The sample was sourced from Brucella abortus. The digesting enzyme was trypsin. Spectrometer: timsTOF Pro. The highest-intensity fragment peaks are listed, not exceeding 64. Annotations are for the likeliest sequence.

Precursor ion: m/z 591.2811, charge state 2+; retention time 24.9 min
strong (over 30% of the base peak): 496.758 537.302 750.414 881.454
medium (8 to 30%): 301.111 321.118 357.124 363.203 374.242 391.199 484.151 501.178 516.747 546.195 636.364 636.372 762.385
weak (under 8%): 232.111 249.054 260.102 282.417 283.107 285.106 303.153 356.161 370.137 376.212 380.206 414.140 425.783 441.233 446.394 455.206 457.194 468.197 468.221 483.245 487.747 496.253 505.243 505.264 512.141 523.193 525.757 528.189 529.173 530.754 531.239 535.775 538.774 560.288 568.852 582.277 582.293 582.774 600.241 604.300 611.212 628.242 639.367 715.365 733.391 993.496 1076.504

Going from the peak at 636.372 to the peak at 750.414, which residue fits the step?
The difference is 114.042, which corresponds to asparagine (N), residue mass 114.043.

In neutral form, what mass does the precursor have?
1180.548 Da = 2 × (m/z − 1.00728).

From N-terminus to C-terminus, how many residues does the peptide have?
Number of residues: 11.

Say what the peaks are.
  374.242 y4
  537.302 y5 +Y
  636.372 y6 +V
  750.414 y7 +N
  881.454 y8 +M
  441.233 y8(2+)
  505.264 y9(2+) +Q
  301.111 b3 +DGQ
  546.195 b5 +MN
  733.391 y7-NH3
  283.107 b3-H2O
  414.140 b4-H2O
  528.189 b5-H2O
  529.173 b5-NH3
  628.242 b6-NH3
  582.277 precursor-H2O(2+)
  582.774 precursor-NH3(2+)
  391.199 internal YGGI

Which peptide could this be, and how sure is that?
{"DGQMNVYGGIK": "fairly confident"}

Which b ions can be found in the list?
b3 and b5.